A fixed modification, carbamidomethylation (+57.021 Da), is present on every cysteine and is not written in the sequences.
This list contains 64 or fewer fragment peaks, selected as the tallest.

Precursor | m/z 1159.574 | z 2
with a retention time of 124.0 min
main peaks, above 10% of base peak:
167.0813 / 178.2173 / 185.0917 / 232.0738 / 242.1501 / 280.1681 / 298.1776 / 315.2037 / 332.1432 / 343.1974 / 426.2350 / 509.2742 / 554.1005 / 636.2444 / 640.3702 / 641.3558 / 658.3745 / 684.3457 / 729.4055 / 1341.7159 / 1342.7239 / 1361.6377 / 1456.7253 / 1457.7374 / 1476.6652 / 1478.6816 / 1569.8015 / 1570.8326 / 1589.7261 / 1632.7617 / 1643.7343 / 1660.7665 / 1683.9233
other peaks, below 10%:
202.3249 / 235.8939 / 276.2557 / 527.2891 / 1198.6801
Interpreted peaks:
- internal PS-H2O, 167.0813
- internal PS, 185.0917
- b2, 232.0738
- internal LQ, 242.1501
- y3-H2O, 343.1974
- internal PSLQ, 426.2350
- b5, 636.2444
- y6-H2O, 640.3702
- y6-NH3, 641.3558
- y6, 658.3745
- y7, 729.4055
- y12, 1341.7159
- y12 iso1, 1342.7239
- b11, 1361.6377
- y13, 1456.7253
- y13 iso1, 1457.7374
- b12, 1476.6652
- y14, 1569.8015
- b13, 1589.7261
- a14, 1632.7617
- b14-NH3, 1643.7343
- b14, 1660.7665
Suggested sequence: ACEQFLLDNRNDLAPSLQTL, probability 0.90
Mods: only the fixed ones
Formula: C99H160N28O34S
Theoretical neutral mass: 2317.1372 Da
Explained intensity: 73%
Backbone bonds with an ion: 9 of 19
Source protein: Isoform 2 of Acyl-coenzyme A thioesterase 11 (ACOT11, Q8WXI4-2)
Taxon: Homo sapiens

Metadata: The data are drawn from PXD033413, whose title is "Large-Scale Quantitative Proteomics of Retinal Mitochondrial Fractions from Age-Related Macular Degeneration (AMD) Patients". This sample is of Homo sapiens origin. Conditions of this sample: material: retinal pigment epithelium, organelle-enriched fraction; clinical group: early AMD (Minnesota Grading System stage 2). Peptides were produced with trypsin as the protease. Acquired on Orbitrap Fusion Lumos.